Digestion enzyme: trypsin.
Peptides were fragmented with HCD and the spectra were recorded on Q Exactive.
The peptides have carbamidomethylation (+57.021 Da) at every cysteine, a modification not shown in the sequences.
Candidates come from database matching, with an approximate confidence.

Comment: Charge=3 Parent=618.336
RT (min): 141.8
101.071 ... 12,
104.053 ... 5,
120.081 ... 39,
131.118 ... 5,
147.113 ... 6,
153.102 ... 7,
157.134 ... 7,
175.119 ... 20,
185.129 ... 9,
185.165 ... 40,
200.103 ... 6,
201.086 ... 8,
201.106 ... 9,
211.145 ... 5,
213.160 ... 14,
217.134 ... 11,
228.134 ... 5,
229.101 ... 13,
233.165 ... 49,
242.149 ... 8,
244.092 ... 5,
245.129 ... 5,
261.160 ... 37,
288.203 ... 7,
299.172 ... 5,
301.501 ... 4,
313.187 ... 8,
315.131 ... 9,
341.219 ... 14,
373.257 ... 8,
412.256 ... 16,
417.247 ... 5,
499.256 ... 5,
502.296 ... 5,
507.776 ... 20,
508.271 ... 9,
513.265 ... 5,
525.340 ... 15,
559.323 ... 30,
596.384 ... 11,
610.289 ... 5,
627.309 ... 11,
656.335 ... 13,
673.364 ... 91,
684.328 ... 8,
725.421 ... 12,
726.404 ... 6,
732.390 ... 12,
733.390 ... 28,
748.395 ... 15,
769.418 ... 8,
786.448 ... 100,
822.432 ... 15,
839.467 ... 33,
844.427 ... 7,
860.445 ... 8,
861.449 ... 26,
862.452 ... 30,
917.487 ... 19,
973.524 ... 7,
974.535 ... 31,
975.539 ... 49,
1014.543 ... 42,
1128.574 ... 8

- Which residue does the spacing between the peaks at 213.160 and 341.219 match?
  The distance between the peaks is 128.059, which fits the residue mass of glutamine (Q), 128.059.

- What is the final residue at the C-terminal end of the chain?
  The residue is arginine (R).

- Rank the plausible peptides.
  - LVQALAENPMINGEVVR (almost certain, 99%)

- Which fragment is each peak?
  {"Q immonium": 101.071, "M immonium": 104.053, "internal-AL-CO": 157.134, "y1": 175.119, "internal-AL": 185.129, "a2": 185.165, "internal-QA": 200.103, "internal-AE": 201.086, "internal-PM-CO": 201.106, "b2": 213.160, "internal-VQ": 228.134, "internal-PM": 229.101, "internal-EN": 244.092, "internal-VQA": 299.172, "internal-QAL": 313.187, "internal-AEN": 315.131, "b3": 341.219, "y3": 373.257, "b4": 412.256, "y4": 502.296, "y9++": 507.776, "b5": 525.340, "y5": 559.323, "y6-NH3": 656.335, "y6": 673.364, "b7": 725.421, "y7-NH3": 769.418, "y7": 786.448, "b8-NH3": 822.432, "b8": 839.467, "y16-H2O++": 861.449, "y8": 917.487, "y9": 1014.543}

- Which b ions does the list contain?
  b2, b3, b4, b5, b7 and b8.

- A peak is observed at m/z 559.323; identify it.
  Assignment for m/z 559.323: y5, i.e. the last 5 residues (GEVVR), charge 1+.

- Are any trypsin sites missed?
  No.